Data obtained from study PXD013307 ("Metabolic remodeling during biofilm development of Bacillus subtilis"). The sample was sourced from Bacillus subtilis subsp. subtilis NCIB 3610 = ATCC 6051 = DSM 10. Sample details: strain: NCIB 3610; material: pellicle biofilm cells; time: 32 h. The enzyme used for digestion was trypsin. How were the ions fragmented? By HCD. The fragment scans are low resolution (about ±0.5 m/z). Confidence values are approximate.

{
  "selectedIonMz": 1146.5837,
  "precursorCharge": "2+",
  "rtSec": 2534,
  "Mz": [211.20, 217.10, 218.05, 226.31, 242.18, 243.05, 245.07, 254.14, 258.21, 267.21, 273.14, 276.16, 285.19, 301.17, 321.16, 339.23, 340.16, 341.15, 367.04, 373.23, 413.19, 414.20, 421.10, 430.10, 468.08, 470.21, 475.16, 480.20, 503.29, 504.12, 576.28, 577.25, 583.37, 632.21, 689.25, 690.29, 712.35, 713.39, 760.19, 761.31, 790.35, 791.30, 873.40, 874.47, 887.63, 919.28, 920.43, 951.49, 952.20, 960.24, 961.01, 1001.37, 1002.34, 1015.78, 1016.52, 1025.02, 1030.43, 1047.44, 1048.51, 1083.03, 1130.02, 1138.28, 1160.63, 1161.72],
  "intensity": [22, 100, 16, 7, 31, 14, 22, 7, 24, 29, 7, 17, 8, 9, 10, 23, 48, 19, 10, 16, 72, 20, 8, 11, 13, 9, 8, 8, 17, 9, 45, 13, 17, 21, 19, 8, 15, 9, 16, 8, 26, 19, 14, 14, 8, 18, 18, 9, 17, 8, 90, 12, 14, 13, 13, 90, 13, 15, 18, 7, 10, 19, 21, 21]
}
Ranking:
1) MIKPIEYEQLQETLYHEK 0.99
Mods: none
Share of listed intensity explained: 37%
Bonds covered: 13 of 17
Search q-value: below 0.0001
From protein: Uncharacterized zinc protease YmfH (ymfH, O31766)
Species: Bacillus subtilis
Neutral mass: 2291.153 Da
Residues whose order the peaks leave open: M1-I2, Y7-Q9, E17-K18
Ion assignments:
217.10: a2
245.07: b2
276.16: y2
373.23: b3
413.19: y3
414.20: y3 13C
470.21: b4
576.28: y4
577.25: y4 13C
583.37: b5
689.25: y5
690.29: y5 13C
712.35: b6
713.39: b6 13C
790.35: y6
919.28: y7
960.24: y15^2+
1030.43: y8-NH3
1047.44: y8
1160.63: y9